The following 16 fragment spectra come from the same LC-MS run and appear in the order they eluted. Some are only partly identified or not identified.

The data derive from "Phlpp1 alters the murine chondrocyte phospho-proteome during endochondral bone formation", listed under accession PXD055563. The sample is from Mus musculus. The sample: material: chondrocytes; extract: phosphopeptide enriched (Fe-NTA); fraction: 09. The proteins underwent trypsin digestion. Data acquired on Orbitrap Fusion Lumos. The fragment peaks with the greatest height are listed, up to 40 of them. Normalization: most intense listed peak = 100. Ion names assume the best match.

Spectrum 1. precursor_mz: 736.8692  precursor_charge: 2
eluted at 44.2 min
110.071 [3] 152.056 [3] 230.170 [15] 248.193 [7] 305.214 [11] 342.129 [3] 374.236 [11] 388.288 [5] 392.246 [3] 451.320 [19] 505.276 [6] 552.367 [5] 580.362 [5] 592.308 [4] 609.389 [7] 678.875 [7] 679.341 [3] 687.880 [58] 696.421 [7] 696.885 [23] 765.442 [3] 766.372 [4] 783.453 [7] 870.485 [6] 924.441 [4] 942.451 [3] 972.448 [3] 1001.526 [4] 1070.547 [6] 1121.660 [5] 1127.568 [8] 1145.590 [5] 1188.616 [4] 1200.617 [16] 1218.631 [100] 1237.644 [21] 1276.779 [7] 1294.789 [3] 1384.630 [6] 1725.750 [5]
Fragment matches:
305.214  intact tag
451.320  y1
505.276  b2-H3PO4
552.367  y2
592.308  b3-H3PO4
609.389  y3
679.341  b4-H3PO4
687.880  parent-H3PO4^2
696.421  y4
765.442  y5-H2O
766.372  b5-H3PO4
783.453  y5
870.485  y6
924.441  b7-H3PO4
1001.526  y7
Best match: (tmtpro)-S(ph)MSSSGTK(tmtpro)
Certainty: 0.98
Other candidates: nothing close
Calculated mass: 1471.7239 Da; Intensity explained: 35%; From protein: Eukaryotic translation initiation factor 2-alpha kinase 3 (Eif2ak3, Q9Z2B5)

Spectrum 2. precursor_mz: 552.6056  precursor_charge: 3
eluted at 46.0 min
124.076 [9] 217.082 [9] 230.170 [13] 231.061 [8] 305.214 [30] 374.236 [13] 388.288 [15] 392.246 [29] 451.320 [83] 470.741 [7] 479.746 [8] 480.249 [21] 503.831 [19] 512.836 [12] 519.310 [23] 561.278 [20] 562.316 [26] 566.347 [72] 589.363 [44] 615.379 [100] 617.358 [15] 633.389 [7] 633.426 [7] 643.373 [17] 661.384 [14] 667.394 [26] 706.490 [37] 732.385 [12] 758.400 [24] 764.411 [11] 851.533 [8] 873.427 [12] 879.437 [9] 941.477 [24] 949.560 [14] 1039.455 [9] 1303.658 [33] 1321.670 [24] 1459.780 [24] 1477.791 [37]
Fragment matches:
305.214  intact tag
392.246  b1
451.320  y1
562.316  b3-H3PO4
566.347  y2
661.384  b4-H3PO4
667.394  y3
764.411  y4-H2O
879.437  y5-H2O
Best match: (tmtpro)-STS(ph)VDDTDK(tmtpro)
Certainty: 0.65
Other candidates: (tmtpro)-ST(ph)SVDDTDK(tmtpro) (0.30)
From protein: Cordon-bleu protein-like 1 (Cobll1, Q3UMF0)

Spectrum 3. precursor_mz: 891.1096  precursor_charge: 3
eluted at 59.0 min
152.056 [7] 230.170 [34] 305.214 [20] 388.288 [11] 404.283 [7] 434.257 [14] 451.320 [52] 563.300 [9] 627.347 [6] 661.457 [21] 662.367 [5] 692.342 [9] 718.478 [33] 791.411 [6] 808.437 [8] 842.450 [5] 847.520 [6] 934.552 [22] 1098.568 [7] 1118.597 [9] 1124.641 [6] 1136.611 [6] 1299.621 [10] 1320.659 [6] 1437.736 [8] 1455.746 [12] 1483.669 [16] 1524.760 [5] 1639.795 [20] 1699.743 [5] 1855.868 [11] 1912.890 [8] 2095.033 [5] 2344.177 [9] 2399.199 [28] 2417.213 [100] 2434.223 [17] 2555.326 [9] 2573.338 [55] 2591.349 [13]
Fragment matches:
305.214  intact tag
434.257  b1
451.320  y1
563.300  b2
627.347  b5^2
661.457  y3
692.342  b3
718.478  y4
847.520  y5
934.552  y6
1118.597  y8-H3PO4
1124.641  b4
1320.659  y10-H3PO4
1437.736  b7-H2O
1455.746  b7
1524.760  b8-H3PO4
1639.795  b9-H3PO4
1855.868  b11-H3PO4
1912.890  b12-H3PO4
Best match: (tmtpro)-EEEK(tmtpro)ESDS(ph)DSEGPIK(tmtpro)
Certainty: 0.80
Other candidates: (tmtpro)-EEEK(tmtpro)ES(ph)DSDSEGPIK(tmtpro) (0.20)
From protein: Phosphatase and actin regulator 4 (Phactr4, Q501J7)

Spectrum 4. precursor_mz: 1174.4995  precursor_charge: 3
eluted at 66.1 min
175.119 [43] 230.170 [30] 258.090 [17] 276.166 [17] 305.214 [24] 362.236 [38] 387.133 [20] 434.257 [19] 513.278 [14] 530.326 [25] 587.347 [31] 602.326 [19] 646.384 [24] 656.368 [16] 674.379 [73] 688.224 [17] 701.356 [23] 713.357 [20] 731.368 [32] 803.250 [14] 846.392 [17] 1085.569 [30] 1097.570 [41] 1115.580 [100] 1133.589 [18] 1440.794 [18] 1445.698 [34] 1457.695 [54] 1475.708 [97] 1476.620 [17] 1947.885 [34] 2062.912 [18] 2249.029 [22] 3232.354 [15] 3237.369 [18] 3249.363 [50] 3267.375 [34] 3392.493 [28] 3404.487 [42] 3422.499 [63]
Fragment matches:
175.119  y1
258.090  int PC(cam)
276.166  y2
305.214  intact tag
362.236  b1
387.133  int PC(cam)E
530.326  b3
587.347  b4
602.326  y6-H3PO4
646.384  a5
656.368  b5-H2O
674.379  b5
688.224  int PC(cam)EEGD
731.368  y7-H3PO4
846.392  y8-H3PO4
1115.580  y10-H3PO4
1475.708  y14-H3PO4
1476.620  b12
1947.885  y18-H3PO4
2062.912  y19-H3PO4
Best match: (tmtpro)-GPAGSPC(cam)EEGDDVEEDGTSDLRDEAS(ph)SVTR
Certainty: 0.45
Other candidates: (tmtpro)-GPAGSPC(cam)EEGDDVEEDGTSDLRDEASS(ph)VTR (0.40)
From protein: Zinc finger CCCH domain-containing protein 18 (Zc3h18, Q0P678)

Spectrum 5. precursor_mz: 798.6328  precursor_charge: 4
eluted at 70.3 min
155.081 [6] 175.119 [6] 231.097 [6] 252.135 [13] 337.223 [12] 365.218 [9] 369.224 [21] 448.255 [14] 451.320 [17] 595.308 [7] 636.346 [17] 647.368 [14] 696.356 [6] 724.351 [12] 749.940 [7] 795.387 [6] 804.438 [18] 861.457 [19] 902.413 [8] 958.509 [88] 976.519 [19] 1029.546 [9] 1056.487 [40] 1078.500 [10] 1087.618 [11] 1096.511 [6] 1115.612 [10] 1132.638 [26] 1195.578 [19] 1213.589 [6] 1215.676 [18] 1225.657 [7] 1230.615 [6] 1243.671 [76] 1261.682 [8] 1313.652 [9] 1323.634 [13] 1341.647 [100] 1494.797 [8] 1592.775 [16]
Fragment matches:
155.081  int PG
175.119  y1
231.097  int TE
252.135  int PPG
365.218  int PPGL
369.224  y3
595.308  int PPGLTE
636.346  y6-H3PO4
804.438  y8-H3PO4
861.457  y9-H3PO4
902.413  y8
958.509  y10-H3PO4
1029.546  y11-H3PO4
1056.487  y10
1096.511  b7-H2O
1115.612  b8-H3PO4
1195.578  b8-H2O
1213.589  b8
1243.671  b9-H3PO4
1313.652  a9
1323.634  b9-H2O
1341.647  b9
1494.797  b12-H3PO4
1592.775  b12
Best match: (tmtpro)-RT(ph)PSNSSVQPPGLTEEAPGPASPT(ph)PPR
Certainty: 0.25
Other candidates: (tmtpro)-RT(ph)PSNSSVQPPGLTEEAPGPAS(ph)PTPPR (0.20); (tmtpro)-RTPS(ph)NSSVQPPGLTEEAPGPASPT(ph)PPR (0.15); (tmtpro)-RTPS(ph)NSSVQPPGLTEEAPGPAS(ph)PTPPR (0.10); anything else (0.30)

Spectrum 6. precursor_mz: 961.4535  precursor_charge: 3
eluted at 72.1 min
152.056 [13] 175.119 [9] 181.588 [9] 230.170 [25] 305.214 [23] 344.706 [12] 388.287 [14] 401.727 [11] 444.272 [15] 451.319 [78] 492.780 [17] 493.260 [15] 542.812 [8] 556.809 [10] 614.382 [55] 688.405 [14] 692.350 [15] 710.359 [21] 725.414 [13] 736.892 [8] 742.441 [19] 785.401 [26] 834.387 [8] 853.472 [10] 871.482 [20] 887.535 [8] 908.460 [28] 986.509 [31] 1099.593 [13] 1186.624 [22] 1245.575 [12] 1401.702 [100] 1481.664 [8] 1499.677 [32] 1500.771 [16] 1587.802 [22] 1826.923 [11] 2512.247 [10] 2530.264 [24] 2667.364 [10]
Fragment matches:
305.214  intact tag
344.706  b4-H3PO4^2
401.727  b5-H3PO4^2
451.319  y1
614.382  y2
688.405  b4-H3PO4
692.350  y9-NH3^2
725.414  y3-NH3
742.441  y3
853.472  y4-H2O
871.482  y4
986.509  y5
1099.593  y6
1186.624  y7
1499.677  b12-H3PO4
Best match: (tmtpro)-RTGS(ph)NIS(ph)GASSDVSLDEQYK(tmtpro)
Certainty: 0.25
Other candidates: (tmtpro)-RTGS(ph)NISGASS(ph)DVSLDEQYK(tmtpro) (0.25); (tmtpro)-RTGS(ph)NISGAS(ph)SDVSLDEQYK(tmtpro) (0.25); (tmtpro)-RTGS(ph)NISGASSDVS(ph)LDEQYK(tmtpro) (0.10); anything else (0.15)
From protein: Oxysterol-binding protein 1 (Osbp, Q3B7Z2)

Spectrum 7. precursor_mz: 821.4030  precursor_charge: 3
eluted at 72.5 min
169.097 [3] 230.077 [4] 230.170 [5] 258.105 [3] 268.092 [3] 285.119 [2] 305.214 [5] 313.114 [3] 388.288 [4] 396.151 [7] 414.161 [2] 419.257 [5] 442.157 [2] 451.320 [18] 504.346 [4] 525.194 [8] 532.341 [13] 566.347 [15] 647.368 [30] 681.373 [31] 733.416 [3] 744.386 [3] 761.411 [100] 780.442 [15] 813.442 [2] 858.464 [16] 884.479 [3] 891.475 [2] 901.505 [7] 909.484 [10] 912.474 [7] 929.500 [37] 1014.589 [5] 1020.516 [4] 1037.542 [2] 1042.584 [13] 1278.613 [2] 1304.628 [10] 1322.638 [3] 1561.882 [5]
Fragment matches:
169.097  int PA
230.077  int DN
305.214  intact tag
419.257  b2
451.320  y1
504.346  a3
532.341  b3
566.347  y2
647.368  b4
681.373  y3
733.416  a5
744.386  b5-NH3
761.411  b5
780.442  y4
858.464  b6
891.475  y5-H2O
901.505  a7
909.484  y5
912.474  b7-NH3
929.500  b7
1014.589  a8
1020.516  y6-NH3
1037.542  y6
1042.584  b8
1322.638  y9-H3PO4
Best match: (tmtpro)-GGIDNPAITS(ph)DQEVDDK(tmtpro)
Certainty: 0.60
Other candidates: (tmtpro)-GGIDNPAIT(ph)SDQEVDDK(tmtpro) (0.40)
From protein: Rho GTPase-activating protein 5 (Arhgap5, P97393)

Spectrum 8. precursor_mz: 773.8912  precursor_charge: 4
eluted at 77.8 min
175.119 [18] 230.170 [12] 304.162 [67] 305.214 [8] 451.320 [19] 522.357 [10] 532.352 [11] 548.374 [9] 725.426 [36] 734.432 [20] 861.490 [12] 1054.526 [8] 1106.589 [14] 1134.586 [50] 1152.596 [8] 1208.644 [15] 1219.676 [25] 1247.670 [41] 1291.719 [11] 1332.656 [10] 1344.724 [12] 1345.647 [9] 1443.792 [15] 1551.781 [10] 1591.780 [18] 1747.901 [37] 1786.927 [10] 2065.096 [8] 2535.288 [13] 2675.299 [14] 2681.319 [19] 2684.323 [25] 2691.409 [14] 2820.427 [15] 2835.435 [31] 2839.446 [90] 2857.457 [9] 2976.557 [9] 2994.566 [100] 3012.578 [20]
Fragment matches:
175.119  y1
304.162  y2
305.214  intact tag
532.352  b2
861.490  b5-H2O
1134.586  b8-H3PO4
1208.644  y7
1247.670  b9-H3PO4
1344.724  b10-H3PO4
1345.647  b9
1443.792  b11-H3PO4
1551.781  y10
1747.901  y12
1786.927  b14-H3PO4
2691.409  b19-H3PO4
Best match: (tmtpro)-ARYPSGS(ph)EIPVVEDEEK(tmtpro)VDER
Certainty: 0.45
Other candidates: (tmtpro)-ARYPS(ph)GSEIPVVEDEEK(tmtpro)VDER (0.45)

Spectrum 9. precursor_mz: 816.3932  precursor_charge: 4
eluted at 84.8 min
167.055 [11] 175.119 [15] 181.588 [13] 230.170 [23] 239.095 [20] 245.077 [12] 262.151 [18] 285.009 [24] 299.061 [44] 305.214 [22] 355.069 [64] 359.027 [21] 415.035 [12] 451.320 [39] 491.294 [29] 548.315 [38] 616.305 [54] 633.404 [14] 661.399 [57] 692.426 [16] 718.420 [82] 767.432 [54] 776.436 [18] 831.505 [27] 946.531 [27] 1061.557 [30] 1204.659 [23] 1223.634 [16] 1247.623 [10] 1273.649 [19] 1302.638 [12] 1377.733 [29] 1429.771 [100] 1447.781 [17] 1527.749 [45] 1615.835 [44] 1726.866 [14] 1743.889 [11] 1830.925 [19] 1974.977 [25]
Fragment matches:
175.119  y1
245.077  int DE
262.151  y2
305.214  intact tag
491.294  b1
548.315  b2
616.305  y5
633.404  a3
661.399  b3
718.420  b4
831.505  b5
946.531  b6
1061.557  b7
1204.659  y8-H3PO4
1247.623  b9
1302.638  y8
1429.771  y10-H3PO4
1527.749  y10
1615.835  y12-H3PO4
1743.889  y13-H3PO4
1830.925  y14-H3PO4
1974.977  y16-H3PO4
Best match: (tmtpro)-WGLGLDDEGSSQGEPQSK(tmtpro)S(ph)PQESR
Certainty: 0.85
Other candidates: (tmtpro)-WGLGLDDEGSSQGEPQS(ph)K(tmtpro)SPQESR (0.15)
Calculated mass: 3261.5436 Da; Intensity explained: 61%

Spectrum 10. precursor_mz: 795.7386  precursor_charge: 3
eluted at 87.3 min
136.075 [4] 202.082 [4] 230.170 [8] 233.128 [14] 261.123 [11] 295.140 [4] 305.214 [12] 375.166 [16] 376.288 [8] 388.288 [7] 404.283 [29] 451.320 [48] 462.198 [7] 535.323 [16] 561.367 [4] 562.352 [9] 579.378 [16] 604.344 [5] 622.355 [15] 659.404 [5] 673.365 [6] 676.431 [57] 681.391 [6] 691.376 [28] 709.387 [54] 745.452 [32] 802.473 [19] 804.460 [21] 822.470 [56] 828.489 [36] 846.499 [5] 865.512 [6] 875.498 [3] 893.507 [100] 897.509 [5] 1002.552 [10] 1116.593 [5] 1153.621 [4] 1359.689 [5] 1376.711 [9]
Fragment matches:
136.075  Y immonium
202.082  int NS
233.128  int PY-CO
261.123  int PY
305.214  intact tag
375.166  int PYN
376.288  a1
404.283  b1
451.320  y1
462.198  int PYNS
535.323  b2
561.367  y2-H2O
562.352  y2-NH3
579.378  y2
604.344  b3-H2O
622.355  b3
659.404  y3-NH3
676.431  y3
681.391  a4
691.376  b4-H2O
709.387  b4
745.452  y4-H3PO4
804.460  b5-H2O
822.470  b5
846.499  y5-H3PO4
865.512  a6
875.498  b6-H2O
893.507  b6
1153.621  b8
Best match: (tmtpro)-VMSSLAPYNSSTS(ph)PQK(tmtpro)
Certainty: 0.95
Other candidates: nothing close
Calculated mass: 2384.1944 Da; Intensity explained: 84%; From protein: SRY (sex determining region Y)-box 5 (Sox5, B2KFM9)

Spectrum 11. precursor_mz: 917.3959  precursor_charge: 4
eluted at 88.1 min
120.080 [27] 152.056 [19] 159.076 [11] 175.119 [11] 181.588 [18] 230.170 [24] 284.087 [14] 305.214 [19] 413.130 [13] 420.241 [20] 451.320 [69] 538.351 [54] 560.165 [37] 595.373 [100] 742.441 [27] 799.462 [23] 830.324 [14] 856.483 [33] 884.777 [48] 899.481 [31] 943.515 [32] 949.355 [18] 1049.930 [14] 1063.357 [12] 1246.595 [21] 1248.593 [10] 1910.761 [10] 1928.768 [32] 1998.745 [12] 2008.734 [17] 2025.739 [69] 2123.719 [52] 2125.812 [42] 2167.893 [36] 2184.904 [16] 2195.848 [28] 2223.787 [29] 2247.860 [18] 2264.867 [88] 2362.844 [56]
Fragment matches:
120.080  F immonium
305.214  intact tag
420.241  b1
451.320  y1
538.351  y2
595.373  y3
742.441  y4
799.462  y5
830.324  b4
856.483  y6
943.515  y7
949.355  b14-H3PO4^2
2125.812  b16-H3PO4
2223.787  b16
Best match: (tmtpro)-DS(ph)QDTS(ph)AEQSDHDDEVASLASASGGFGSK(tmtpro)
Certainty: 0.35
Other candidates: (tmtpro)-DS(ph)QDT(ph)SAEQSDHDDEVASLASASGGFGSK(tmtpro) (0.25); (tmtpro)-DS(ph)QDTSAEQS(ph)DHDDEVASLASASGGFGSK(tmtpro) (0.25); anything else (0.15)
From protein: Enhancer of mRNA-decapping protein 4 (Edc4, Q3UJB9)

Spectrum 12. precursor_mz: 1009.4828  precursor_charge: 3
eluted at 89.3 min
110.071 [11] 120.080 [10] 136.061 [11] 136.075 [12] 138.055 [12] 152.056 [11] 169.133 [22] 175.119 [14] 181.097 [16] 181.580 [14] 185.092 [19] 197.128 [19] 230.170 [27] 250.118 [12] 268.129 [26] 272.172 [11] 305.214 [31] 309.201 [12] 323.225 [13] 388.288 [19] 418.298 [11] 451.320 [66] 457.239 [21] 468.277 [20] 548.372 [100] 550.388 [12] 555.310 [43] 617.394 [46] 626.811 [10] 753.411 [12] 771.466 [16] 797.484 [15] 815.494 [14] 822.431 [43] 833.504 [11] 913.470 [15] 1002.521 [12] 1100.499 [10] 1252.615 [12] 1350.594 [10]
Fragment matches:
136.075  Y immonium
169.133  int PV-CO
185.092  int SP
197.128  int PV
305.214  intact tag
309.201  y3-H3PO4^2
451.320  y1
457.239  y5^2
468.277  b1
548.372  y2
555.310  b2
617.394  y3-H3PO4
753.411  b4
815.494  y5-H3PO4
822.431  b5-H3PO4
913.470  y5
1100.499  b7-H2O
1350.594  b9-H2O
Best match: (tmtpro)-YSPTS(ph)PTYSPTSPVYTPTS(ph)PK(tmtpro)
Certainty: 0.85
Other candidates: anything else (0.15)
Calculated mass: 3025.4260 Da; Intensity explained: 63%; From protein: DNA-directed RNA polymerase II subunit RPB1 (Polr2a, P08775)

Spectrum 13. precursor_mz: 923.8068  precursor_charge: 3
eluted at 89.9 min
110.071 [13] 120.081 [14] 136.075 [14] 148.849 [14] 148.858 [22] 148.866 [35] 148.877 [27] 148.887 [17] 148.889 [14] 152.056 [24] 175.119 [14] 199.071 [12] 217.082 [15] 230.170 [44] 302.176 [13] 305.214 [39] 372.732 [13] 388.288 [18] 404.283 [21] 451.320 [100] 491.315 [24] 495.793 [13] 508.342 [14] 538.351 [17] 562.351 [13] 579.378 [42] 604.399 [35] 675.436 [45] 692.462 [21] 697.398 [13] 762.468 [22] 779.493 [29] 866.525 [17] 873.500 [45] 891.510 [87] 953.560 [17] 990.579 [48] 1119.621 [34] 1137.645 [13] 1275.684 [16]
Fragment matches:
199.071  int SE-H2O
217.082  int SE
305.214  intact tag
404.283  b1
451.320  y1
491.315  b2
562.351  y2-NH3
579.378  y2
604.399  b3
675.436  b4
692.462  y3
762.468  b5
779.493  y4
866.525  y5
873.500  b6-H2O
891.510  b6
953.560  y6
990.579  b7
1119.621  b8
1137.645  y8
Best match: (tmtpro)-VSIASEVESTASS(ph)PSSSSLQK(tmtpro)
Certainty: 0.60
Other candidates: (tmtpro)-VSIASEVES(ph)TASSPSSSSLQK(tmtpro) (0.15); (tmtpro)-VSIASEVESTAS(ph)SPSSSSLQK(tmtpro) (0.15); (tmtpro)-VSIASEVEST(ph)ASSPSSSSLQK(tmtpro) (0.10)
From protein: Copper-transporting ATPase 1 (Atp7a, Q64430)

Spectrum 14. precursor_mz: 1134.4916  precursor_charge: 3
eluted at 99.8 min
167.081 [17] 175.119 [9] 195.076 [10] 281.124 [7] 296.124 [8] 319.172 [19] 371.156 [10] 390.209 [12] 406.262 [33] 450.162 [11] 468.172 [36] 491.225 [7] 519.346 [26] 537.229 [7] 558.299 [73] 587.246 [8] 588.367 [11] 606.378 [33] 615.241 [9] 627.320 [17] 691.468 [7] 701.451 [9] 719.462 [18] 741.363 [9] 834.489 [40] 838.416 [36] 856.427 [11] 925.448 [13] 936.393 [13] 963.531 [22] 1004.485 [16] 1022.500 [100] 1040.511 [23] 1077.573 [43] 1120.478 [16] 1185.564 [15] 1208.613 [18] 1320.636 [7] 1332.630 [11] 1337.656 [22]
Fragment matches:
175.119  y1
319.172  y3
371.156  int PTGD
390.209  y4
406.262  b1
519.346  b2
558.299  y6
588.367  b3-H2O
606.378  b3
627.320  y7-H3PO4
691.468  a4
701.451  b4-H2O
719.462  b4
741.363  y8-H3PO4
834.489  b5
838.416  y9-H3PO4
925.448  y10-H3PO4
936.393  y9
963.531  b6
1022.500  y11-H3PO4
1077.573  b7
1120.478  y11
1185.564  y12-H3PO4
1208.613  b8
1320.636  b9-NH3
1332.630  y13-H3PO4
1337.656  b9
Best match: (tmtpro)-TISIDENMEPS(ph)PTGDFYPSPNS(ph)PAAGSR
Certainty: 0.90
Other candidates: (tmtpro)-TISIDENMEPSPT(ph)GDFYPSPNS(ph)PAAGSR (0.10)
Calculated mass: 3400.4532 Da; Intensity explained: 79%

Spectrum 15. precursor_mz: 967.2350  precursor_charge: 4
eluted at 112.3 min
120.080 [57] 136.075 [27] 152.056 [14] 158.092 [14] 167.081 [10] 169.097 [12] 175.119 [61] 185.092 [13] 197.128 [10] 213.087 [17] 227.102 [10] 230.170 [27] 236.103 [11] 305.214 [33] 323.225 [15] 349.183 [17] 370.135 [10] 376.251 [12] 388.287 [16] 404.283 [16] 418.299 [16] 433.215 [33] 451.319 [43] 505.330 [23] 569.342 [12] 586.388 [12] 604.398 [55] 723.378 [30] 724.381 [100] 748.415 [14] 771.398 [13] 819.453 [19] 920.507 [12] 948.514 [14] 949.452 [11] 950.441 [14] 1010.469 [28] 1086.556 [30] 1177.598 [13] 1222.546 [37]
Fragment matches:
120.080  F immonium
158.092  y1-NH3
175.119  y1
305.214  intact tag
349.183  y3
418.299  b1
748.415  b4
771.398  y7
819.453  b5
920.507  b6
1086.556  y10
1177.598  b9
Best match: (tmtpro)-LNTDATAEGLNTVAPVS(ph)PSQSLASAPAFPIPDSSR
Certainty: 0.40
Other candidates: (tmtpro)-LNTDATAEGLNTVAPVSPSQSLAS(ph)APAFPIPDSSR (0.25); (tmtpro)-LNTDATAEGLNTVAPVSPSQS(ph)LASAPAFPIPDSSR (0.10); (tmtpro)-LNTDATAEGLNTVAPVSPS(ph)QSLASAPAFPIPDSSR (0.10); anything else (0.15)

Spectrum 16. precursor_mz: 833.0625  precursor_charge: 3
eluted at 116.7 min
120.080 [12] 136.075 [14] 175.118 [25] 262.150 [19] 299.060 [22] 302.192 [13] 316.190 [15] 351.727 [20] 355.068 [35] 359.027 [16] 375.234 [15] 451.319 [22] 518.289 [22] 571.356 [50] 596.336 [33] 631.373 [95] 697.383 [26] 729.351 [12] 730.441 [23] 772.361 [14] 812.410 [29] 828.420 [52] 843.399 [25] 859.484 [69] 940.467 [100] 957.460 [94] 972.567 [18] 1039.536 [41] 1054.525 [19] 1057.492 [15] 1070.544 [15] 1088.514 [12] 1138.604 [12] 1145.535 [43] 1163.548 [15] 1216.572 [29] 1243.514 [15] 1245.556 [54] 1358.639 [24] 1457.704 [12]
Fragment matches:
175.118  y1
262.150  y2
375.234  y3
518.289  b3-H3PO4
571.356  y5
631.373  b4-H3PO4
729.351  b4
730.441  b5-H3PO4
828.420  b5
859.484  b6-H3PO4
957.460  b6
972.567  b7-H3PO4
1070.544  b7
1088.514  y11-H3PO4
1145.535  y12-H3PO4
1216.572  y13-H3PO4
1243.514  y12
Best match: (tmtpro)-SGS(ph)IVELLAGGGSSC(cam)S(ph)PVLSR
Certainty: 0.50
Other candidates: (tmtpro)-S(ph)GSIVELLAGGGSSC(cam)S(ph)PVLSR (0.25); (tmtpro)-SGS(ph)IVELLAGGGSS(ph)C(cam)SPVLSR (0.10); (tmtpro)-SGS(ph)IVELLAGGGS(ph)SC(cam)SPVLSR (0.05)
From protein: Huntingtin (Htt, P42859)